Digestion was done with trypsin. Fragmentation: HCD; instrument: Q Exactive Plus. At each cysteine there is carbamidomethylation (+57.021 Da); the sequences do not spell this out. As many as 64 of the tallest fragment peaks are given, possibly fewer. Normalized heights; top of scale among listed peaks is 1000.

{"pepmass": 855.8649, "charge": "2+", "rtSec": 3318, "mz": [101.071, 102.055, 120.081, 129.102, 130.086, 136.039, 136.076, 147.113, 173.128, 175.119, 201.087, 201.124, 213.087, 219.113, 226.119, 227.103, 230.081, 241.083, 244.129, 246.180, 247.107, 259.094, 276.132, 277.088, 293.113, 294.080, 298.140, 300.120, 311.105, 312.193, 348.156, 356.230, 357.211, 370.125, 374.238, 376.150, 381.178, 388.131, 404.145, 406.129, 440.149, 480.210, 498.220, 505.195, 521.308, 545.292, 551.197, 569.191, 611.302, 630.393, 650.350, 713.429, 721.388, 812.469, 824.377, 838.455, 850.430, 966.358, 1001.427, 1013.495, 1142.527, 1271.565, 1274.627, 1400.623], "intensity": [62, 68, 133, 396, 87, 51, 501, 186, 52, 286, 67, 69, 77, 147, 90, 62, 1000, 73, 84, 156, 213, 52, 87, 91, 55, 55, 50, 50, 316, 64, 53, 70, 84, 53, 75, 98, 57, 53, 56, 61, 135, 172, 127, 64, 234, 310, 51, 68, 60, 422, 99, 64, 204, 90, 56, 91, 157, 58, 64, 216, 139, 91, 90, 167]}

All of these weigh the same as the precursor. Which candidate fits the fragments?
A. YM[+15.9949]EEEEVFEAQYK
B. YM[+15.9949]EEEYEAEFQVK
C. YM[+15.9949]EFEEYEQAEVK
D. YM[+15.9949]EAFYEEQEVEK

Final answer: B, YM[+15.9949]EEEYEAEFQVK. Matched ions (b and y): 8 for A, 13 for B, 6 for C and 5 for D.

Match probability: 0.99
Explained peaks: y1 147.113, y2 246.180, y3 374.238, y4 521.308, y5 650.350, y6 721.388, y7 850.430, y8 1013.495, y9 1142.527, y11 1400.623, b2 311.105, b3 440.149, b4 569.191, y1-18 129.102, y1-17 130.086, y3-18 356.230, y3-17 357.211, b2-64 247.107, b3-64 376.150, b4-64 505.195, internal AEF 348.156, internal M[+15.9949]EE 406.129, internal EEEY 551.197, Imm-Q 101.071, Imm-E 102.055, Imm-F 120.081, Imm-Y 136.076